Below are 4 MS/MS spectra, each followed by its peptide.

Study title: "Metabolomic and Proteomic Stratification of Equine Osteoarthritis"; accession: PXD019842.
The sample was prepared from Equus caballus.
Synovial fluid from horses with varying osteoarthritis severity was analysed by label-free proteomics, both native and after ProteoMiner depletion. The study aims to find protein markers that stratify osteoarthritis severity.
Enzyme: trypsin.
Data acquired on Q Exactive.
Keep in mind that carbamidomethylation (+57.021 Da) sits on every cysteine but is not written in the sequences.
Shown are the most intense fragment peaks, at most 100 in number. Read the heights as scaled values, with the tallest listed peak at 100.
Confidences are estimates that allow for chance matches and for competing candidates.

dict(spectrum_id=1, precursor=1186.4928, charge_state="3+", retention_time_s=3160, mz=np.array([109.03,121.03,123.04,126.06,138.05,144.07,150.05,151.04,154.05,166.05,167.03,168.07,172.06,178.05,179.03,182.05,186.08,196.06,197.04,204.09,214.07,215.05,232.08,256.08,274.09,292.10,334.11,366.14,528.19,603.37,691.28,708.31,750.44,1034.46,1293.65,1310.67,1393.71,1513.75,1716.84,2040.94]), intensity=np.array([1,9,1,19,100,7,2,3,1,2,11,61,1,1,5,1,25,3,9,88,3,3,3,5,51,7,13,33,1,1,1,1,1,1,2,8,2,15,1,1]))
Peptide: NANFN[+2245.7990]FTELLK as its M+1 isotope
Assignment confidence: 90%
PTMs: an N-glycan of composition HexNAc5Hex4NeuAc2 on N5
Calculated monoisotopic mass: 3555.4656 Da
Cleavages seen: 2 of 10
From protein: Haptoglobin (LOC100067869, F6XWM5)
Organism: Equus caballus
Residues the ladder does not order: N1-N5, T7-K11
Labelled peaks:
603.37 → y5+
750.44 → y6+
708.31 → b6+
691.28 → b6-NH3+
1034.46 → b9-NH3+
138.05 → HexNAc fragment oxonium
144.07 → HexNAc fragment oxonium
168.07 → HexNAc-2H2O oxonium
186.08 → HexNAc-H2O oxonium
204.09 → HexNAc oxonium
274.09 → NeuAc-H2O oxonium
292.10 → NeuAc oxonium
366.14 → HexHexNAc oxonium
528.19 → Hex2HexNAc oxonium
1310.67 → Y0+
1513.75 → Y1+
1716.84 → Y2+
2040.94 → Y4+

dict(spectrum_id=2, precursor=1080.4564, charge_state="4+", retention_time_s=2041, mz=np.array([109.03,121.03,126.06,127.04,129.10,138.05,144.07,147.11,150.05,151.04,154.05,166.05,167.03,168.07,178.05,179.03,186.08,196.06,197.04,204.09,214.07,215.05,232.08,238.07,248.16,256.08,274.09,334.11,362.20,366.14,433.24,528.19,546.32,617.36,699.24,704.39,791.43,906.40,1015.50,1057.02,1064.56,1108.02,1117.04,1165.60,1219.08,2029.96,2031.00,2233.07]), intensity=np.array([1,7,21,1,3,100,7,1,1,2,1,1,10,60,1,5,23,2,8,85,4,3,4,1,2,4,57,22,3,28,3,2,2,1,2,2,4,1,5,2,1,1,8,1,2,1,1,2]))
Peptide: VKDFNCTTSSVSSALANTK carrying about 2288 Da of N-glycan of unsettled composition, taking the precursor as the M+1 isotope peak
Assignment confidence: 90%
Labelled peaks:
147.11 → y1+
248.16 → y2+
362.20 → y3+
433.24 → y4+
546.32 → y5+
617.36 → y6+
704.39 → y7+
791.43 → y8+
1064.56 → y11+
1165.60 → y12+
129.10 → y1-H2O+
138.05 → HexNAc fragment oxonium
144.07 → HexNAc fragment oxonium
168.07 → HexNAc-2H2O oxonium
186.08 → HexNAc-H2O oxonium
204.09 → HexNAc oxonium
274.09 → NeuAc-H2O oxonium
366.14 → HexHexNAc oxonium
528.19 → Hex2HexNAc oxonium
1015.50 → Y0++
1117.04 → Y1++
2233.07 → Y1+

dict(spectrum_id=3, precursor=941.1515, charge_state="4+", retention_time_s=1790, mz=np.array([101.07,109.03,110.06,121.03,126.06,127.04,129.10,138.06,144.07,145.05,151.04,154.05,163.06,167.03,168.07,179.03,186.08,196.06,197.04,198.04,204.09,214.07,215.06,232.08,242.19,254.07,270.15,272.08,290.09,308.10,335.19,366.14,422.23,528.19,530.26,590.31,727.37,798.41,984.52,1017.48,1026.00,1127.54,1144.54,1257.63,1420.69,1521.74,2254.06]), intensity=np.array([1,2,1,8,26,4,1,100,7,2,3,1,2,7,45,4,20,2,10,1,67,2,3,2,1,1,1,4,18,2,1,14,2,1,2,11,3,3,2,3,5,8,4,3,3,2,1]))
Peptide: SSLNQTYICSVAHPASSTK with an N-glycan of about 1711 Da, composition not settled
Assignment confidence: 90%
Labelled peaks:
335.19 → y3+
422.23 → y4+
590.31 → y6+
727.37 → y7+
798.41 → y8+
984.52 → y10+
1144.54 → y11+
1257.63 → y12+
1420.69 → y13+
1521.74 → y14+
530.26 → b5+
129.10 → y1-H2O+
270.15 → b3-H2O+
138.06 → HexNAc fragment oxonium
144.07 → HexNAc fragment oxonium
168.07 → HexNAc-2H2O oxonium
186.08 → HexNAc-H2O oxonium
204.09 → HexNAc oxonium
366.14 → HexHexNAc oxonium
528.19 → Hex2HexNAc oxonium
1026.00 → Y0++
2254.06 → Y1+
101.07 → imm. Q

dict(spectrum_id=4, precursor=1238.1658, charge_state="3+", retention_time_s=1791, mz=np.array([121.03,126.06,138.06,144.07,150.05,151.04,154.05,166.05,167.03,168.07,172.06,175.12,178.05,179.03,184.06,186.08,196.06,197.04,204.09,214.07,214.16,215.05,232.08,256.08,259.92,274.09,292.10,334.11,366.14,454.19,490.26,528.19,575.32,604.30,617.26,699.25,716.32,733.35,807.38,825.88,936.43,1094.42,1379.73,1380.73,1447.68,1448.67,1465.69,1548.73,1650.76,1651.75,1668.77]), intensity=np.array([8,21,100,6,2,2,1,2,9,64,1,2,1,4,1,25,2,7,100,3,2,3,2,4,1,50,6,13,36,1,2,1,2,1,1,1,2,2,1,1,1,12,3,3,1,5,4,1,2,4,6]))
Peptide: QINDYVEN[+2245.7990]GTQGK as its M+1 isotope
Assignment confidence: 90%
PTMs: an N-glycan of composition HexNAc5Hex4NeuAc2 on N8
Calculated monoisotopic mass: 3710.4835 Da
Cleavages seen: 3 of 12
Residues the ladder does not order: Q1-V6, G9-K13
Labelled peaks:
490.26 → y5+
604.30 → y6+
733.35 → b6+
454.19 → b4-NH3+
617.26 → b5-NH3+
716.32 → b6-NH3+
214.16 → a2+
138.06 → HexNAc fragment oxonium
144.07 → HexNAc fragment oxonium
168.07 → HexNAc-2H2O oxonium
186.08 → HexNAc-H2O oxonium
204.09 → HexNAc oxonium
274.09 → NeuAc-H2O oxonium
292.10 → NeuAc oxonium
366.14 → HexHexNAc oxonium
528.19 → Hex2HexNAc oxonium
936.43 → Y2++
1465.69 → Y0+
1668.77 → Y1+